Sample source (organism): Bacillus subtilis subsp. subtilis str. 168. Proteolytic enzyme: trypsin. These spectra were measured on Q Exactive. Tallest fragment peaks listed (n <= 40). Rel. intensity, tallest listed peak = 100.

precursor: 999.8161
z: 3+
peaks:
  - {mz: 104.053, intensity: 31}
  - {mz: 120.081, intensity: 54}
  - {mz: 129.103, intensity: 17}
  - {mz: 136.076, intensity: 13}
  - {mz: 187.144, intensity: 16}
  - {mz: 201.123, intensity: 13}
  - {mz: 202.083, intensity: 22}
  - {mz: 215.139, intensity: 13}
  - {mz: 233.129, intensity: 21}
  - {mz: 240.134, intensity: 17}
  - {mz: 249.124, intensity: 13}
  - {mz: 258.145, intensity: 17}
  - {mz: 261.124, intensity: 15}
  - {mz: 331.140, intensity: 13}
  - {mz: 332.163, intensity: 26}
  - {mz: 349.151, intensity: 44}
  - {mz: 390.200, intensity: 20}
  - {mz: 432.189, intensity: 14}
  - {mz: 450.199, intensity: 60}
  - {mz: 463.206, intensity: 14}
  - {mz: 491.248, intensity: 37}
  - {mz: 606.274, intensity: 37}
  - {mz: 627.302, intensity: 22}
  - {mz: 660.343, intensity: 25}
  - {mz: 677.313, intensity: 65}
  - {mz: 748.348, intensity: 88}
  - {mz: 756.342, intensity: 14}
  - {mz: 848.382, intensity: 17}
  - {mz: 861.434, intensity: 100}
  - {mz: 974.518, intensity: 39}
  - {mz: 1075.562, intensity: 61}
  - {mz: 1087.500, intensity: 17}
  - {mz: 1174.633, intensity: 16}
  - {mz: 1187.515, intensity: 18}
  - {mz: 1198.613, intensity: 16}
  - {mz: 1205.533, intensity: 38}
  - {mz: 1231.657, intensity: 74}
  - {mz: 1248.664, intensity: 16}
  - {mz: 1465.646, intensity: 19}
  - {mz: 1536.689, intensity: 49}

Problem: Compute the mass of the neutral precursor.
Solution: 2996.426 Da, calculated as (m/z − 1.00728) × 3.

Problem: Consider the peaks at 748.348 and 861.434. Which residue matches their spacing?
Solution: Taking the difference yields 113.086, in agreement with leucine or isoleucine (L/I), residue mass 113.084.

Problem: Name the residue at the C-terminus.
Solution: Residue: lysine (K).

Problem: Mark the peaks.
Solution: 390.200 [y(3)+], 491.248 [y(4)+], 606.274 [y(5)+], 677.313 [y(6)+], 748.348 [y(7)+], 861.434 [y(8)+], 974.518 [y(9)+], 1075.562 [y(10)+], 1174.633 [y(11)+], 1231.657 [y(12)+], 202.083 [b(2)+], 349.151 [b(3)+], 450.199 [b(4)+], 848.382 [b(8)+], 1205.533 [b(11)+], 1465.646 [b(13)+], 1536.689 [b(14)+], 129.103 [y(1)-H2O+], 258.145 [y(2)-H2O+], 331.140 [b(3)-H2O+], 432.189 [b(4)-H2O+], 1187.515 [b(11)-H2O+], 187.144 [TI-CO internal], 201.123 [VT internal], 215.139 [TI internal], 233.129 [PY-CO internal], 249.124 [FT internal], 261.124 [PY internal], 332.163 [PYA internal], 463.206 [PYAM internal], 627.302 [PSDVLD internal], 104.053 [Imm-M], 120.081 [Imm-F], 136.076 [Imm-Y]

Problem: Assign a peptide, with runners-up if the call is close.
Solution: NSFTPSDVLDEPYAMVGVTIIAADTNEK, probability 99%